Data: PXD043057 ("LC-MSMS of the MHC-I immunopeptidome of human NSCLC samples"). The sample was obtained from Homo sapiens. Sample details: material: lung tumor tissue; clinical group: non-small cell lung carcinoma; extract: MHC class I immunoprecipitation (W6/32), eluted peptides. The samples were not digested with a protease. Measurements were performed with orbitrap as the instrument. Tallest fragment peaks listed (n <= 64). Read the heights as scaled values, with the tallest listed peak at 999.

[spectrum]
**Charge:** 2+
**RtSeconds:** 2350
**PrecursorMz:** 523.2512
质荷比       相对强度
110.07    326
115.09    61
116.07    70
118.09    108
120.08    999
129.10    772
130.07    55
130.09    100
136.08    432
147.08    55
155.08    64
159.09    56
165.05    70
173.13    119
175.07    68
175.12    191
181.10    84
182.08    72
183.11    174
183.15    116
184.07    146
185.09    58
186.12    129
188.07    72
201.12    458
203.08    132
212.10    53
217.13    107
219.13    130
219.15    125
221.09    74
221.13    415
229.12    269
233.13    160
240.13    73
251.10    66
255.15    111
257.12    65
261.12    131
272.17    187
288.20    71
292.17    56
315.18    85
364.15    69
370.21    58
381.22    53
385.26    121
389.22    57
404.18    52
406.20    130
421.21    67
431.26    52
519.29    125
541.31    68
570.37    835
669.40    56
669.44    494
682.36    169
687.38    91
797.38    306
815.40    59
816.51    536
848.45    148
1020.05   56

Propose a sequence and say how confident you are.
TFDYIGSSR, confident, 99%

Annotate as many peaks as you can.
y1 175.12, y4 406.20, y5 519.29, y6 682.36, y7 797.38, b3 364.15, a2 221.13, internal YIGS 421.21, imm F 120.08, imm Y 136.08
Likely interfering peptide: EVFVGKIPR/2 at m/z 522.81, with b2 229.12, y2 272.17, y3 385.26, y5 570.37, y6 669.44, y7 816.51